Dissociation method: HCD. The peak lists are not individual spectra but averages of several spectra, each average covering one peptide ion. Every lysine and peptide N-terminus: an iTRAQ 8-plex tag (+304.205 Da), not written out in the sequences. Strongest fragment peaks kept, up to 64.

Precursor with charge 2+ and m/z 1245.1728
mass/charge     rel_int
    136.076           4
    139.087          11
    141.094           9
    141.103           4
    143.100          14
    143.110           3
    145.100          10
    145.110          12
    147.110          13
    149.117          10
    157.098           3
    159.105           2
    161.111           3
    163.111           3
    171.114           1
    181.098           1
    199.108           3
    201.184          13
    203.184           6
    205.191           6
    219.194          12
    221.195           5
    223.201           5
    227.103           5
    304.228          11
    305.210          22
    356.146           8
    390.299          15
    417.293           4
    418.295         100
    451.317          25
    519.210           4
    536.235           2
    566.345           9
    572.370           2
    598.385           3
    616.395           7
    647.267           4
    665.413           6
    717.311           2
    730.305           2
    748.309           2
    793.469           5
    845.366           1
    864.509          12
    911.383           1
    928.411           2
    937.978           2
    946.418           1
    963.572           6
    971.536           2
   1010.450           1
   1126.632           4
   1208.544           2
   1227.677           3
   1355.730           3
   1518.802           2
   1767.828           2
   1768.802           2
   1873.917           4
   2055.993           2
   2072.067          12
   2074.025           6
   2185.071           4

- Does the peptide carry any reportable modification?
  The answer is no.

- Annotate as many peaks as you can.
  y1 +K = 451.317; y2 +D = 566.345; y3 +V = 665.413; y4 +Q = 793.469; y5 +A = 864.509; y6 +V = 963.572; y7 +Y = 1126.632; y8 +T = 1227.677; y9 +Q = 1355.730; y10 +Y = 1518.802; y13 +PEE = 1873.917; y15 +PT = 2072.067; b1 +L = 418.295; b3 +PT = 616.395; b6 +PEE = 971.536; b3-18 = 598.385; a1 = 390.299; int(VA) = 171.114; int(PT-18) = 181.098; int(PT) = 199.108; int(PE) = 227.103; int(PEE) = 356.146; int(PEEY) = 519.210; int(PEEYQ) = 647.267; int(PTPEEY) = 717.311; int(PEEYQT) = 748.309; immonium Y = 136.076; intact tag = 305.210

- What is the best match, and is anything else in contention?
  LPTPEEYQTYVAQVDK - firm, 99%

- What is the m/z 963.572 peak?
  m/z 963.572 is assigned as y6, that is, the last 6 residues (VAQVDK), charge 1+.

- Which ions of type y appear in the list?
  y1, y2, y3, y4, y5, y6, y7, y8, y9, y10, y13 and y15.